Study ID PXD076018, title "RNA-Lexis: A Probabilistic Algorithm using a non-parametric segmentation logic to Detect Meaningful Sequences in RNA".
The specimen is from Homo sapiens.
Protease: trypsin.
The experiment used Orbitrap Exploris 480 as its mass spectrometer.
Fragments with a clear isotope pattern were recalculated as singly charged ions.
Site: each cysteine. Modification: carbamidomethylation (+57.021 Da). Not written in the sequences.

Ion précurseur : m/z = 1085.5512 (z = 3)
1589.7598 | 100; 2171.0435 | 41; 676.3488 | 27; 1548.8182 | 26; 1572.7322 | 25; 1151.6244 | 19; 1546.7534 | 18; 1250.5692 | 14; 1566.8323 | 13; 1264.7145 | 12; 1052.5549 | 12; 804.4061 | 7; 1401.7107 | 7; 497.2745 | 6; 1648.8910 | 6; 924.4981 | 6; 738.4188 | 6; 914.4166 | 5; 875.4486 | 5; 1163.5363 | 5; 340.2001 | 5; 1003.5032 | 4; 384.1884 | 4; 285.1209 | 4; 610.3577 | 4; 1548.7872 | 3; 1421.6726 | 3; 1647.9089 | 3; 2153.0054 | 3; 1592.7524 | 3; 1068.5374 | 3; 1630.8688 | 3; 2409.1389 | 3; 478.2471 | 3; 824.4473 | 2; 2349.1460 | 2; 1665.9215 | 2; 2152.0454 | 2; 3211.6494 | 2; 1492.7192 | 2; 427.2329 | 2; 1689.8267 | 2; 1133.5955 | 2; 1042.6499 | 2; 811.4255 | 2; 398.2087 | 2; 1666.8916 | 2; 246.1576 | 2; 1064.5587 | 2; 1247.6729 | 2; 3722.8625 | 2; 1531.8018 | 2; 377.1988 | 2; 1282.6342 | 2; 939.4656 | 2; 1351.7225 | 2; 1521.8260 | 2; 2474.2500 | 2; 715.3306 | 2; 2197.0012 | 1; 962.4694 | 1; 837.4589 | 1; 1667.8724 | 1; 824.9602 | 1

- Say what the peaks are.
  246.16: y2 +AR, 377.20: y3 +M, 478.25: y4 +T, 676.35: y6 +PT, 804.41: y7 +Q, 875.45: y8 +A, 1003.50: y9 +Q, 1163.54: y10 +C, 1250.57: y11 +S, 1421.67: y12 +K(carb), 1492.72: y13 +A, 1589.76: y14 +P, 384.19: b4, 497.27: b5 +I, 610.36: b6 +L, 738.42: b7 +Q, 924.50: b8 +W, 1052.55: b9 +Q, 1151.62: b10 +V, 1264.71: b11 +L, 1566.83: b14 +SNT, 1665.92: b15 +V, 1572.73: y14-NH3, 1247.67: b11-NH3, 1548.82: b14-H2O, 1647.91: b15-H2O, 1648.89: b15-NH3, 340.20: int(PAK(carb)), 398.21: int(AQPT), 427.23: int(PAK(carb)S)

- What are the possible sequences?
  SPAQILQWQVLSNTVPAK(carb)SCQAQPTTMAR
Estimated confidence: strong

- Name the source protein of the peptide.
  Kappa-casein (CSN3, P02668, Bos taurus), residues 90 to 118.

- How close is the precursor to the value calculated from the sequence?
  Calc. m/z 1085.5518, error -0.6 ppm.

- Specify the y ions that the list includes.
  y2, y3, y4, y6, y7, y8, y9, y10, y11, y12, y13 and y14.

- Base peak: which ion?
  You are looking at y14 at m/z 1589.7598, which corresponds to the last 14 residues (PAKSCQAQPTTMAR), charge 1+.